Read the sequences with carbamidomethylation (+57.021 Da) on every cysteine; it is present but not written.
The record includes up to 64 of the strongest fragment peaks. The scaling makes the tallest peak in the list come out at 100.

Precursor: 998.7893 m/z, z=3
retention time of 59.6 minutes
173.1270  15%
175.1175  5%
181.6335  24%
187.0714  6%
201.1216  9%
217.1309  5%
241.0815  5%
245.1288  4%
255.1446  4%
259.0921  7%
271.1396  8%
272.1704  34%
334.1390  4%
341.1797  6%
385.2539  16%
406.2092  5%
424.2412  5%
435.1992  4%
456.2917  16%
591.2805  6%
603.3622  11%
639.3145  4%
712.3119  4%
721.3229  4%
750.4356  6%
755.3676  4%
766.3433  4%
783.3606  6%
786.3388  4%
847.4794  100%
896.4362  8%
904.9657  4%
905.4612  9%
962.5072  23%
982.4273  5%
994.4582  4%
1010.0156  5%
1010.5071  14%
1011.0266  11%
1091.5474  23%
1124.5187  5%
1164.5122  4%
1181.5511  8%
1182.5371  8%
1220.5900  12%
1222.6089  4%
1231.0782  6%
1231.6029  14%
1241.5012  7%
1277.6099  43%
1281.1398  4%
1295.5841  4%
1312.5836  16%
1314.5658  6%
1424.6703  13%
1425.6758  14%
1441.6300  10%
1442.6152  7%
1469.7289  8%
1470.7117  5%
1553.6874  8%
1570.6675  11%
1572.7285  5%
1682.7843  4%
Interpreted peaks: 175.1175 y1; 272.1704 y2; 385.2539 y3; 456.2917 y4; 603.3622 y5; 750.4356 y6; 847.4794 y7; 424.2412 y7^2+; 962.5072 y8; 1091.5474 y9; 1220.5900 y10; 1277.6099 y11; 639.3145 y11^2+; 1424.6703 y12; 1682.7843 y14; 201.1216 b2; 783.3606 b8; 896.4362 b9; 1010.5071 b10; 1124.5187 b11; 1181.5511 b12; 591.2805 b12^2+; 1312.5836 b13; 1441.6300 b14; 721.3229 b14^2+; 1570.6675 b15; 255.1446 y2-NH3; 1164.5122 b12-NH3; 1295.5841 b13-NH3; 712.3119 b14-H2O^2+; 173.1270 a2; 755.3676 a8; 187.0714 int. GE; 217.1309 int. PF-CO; 241.0815 int. EE-H2O; 245.1288 int. PF; 259.0921 int. EE; 334.1390 int. EFG; 1425.6758 y12 13C
Putative peptide: SLSTEAGHINNGMEEFGEEDPFFALPR (confidence 0.99)
Mods: none | Calculated monoisotopic mass: 2993.3502 Da | Precursor mass error: -1.4 ppm | Intensity explained: 74% | Protein match: Transcriptional regulatory protein RXT2 (RXT2, P38255) | Residues: 267-293 | Taxon: Saccharomyces cerevisiae | Observed mass: 2993.346 Da | Specificity: one end was not made by the enzyme

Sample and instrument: Sample: Saccharomyces cerevisiae. Recorded for this sample: strain: BY4741; material: isolated vacuoles; genotype: vps35 deletion; time: stationary phase. Cleavage enzyme: trypsin. The measurements used Orbitrap Eclipse as the mass spectrometer and HCD for fragmentation.